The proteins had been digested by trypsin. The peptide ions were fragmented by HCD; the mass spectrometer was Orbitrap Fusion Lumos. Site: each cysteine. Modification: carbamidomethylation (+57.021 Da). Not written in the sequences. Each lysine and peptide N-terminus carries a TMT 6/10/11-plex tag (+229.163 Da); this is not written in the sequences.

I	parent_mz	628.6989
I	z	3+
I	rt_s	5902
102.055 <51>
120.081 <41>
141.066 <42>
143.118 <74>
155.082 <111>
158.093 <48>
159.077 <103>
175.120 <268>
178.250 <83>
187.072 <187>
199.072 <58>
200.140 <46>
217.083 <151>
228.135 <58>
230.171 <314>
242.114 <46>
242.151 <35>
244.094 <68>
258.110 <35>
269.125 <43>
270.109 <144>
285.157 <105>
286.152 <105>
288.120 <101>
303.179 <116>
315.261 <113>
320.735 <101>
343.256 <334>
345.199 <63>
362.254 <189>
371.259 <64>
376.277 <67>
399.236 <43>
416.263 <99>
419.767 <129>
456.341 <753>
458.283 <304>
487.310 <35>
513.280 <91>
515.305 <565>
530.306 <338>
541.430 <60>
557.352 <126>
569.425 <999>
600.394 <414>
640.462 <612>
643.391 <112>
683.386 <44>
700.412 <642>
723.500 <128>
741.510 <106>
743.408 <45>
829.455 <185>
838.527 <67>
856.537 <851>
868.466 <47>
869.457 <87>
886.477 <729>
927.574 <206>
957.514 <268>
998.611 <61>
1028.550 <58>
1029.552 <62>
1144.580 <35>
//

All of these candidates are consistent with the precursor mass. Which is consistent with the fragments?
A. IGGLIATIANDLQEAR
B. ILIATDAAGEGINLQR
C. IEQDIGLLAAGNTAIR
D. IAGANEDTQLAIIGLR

It's B: ILIATDAAGEGINLQR. Looking at matched b and y ions, we get 3 for A, 18 for B, 2 for C and 2 for D.

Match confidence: almost certain
Fragment matches: 175.120 is y(1)+; 303.179 is y(2)+; 416.263 is y(3)+; 530.306 is y(4)+; 643.391 is y(5)+; 700.412 is y(6)+; 829.455 is y(7)+; 886.477 is y(8)+; 957.514 is y(9)+; 1028.550 is y(10)+; 343.256 is b(1)+; 456.341 is b(2)+; 569.425 is b(3)+; 640.462 is b(4)+; 741.510 is b(5)+; 856.537 is b(6)+; 927.574 is b(7)+; 998.611 is b(8)+; 158.093 is y(1)-NH3+; 286.152 is y(2)-NH3+; 399.236 is y(3)-NH3+; 513.280 is y(4)-NH3+; 683.386 is y(6)-NH3+; 868.466 is y(8)-H2O+; 869.457 is y(8)-NH3+; 723.500 is b(5)-H2O+; 838.527 is b(6)-H2O+; 315.261 is a(1)+; 541.430 is a(3)+; 159.077 is int DA-CO; 187.072 is int DA; 199.072 is int TD-H2O; 200.140 is int IN-CO; 217.083 is int TD; 228.135 is int IN; 242.151 is int LQ; 244.094 is int GEG; 258.110 is int DAA; 270.109 is int ATD-H2O; 285.157 is int GIN; 288.120 is int ATD; 102.055 is immonium E; 230.171 is cleaved tag; 1029.552 is y(10)+ isotope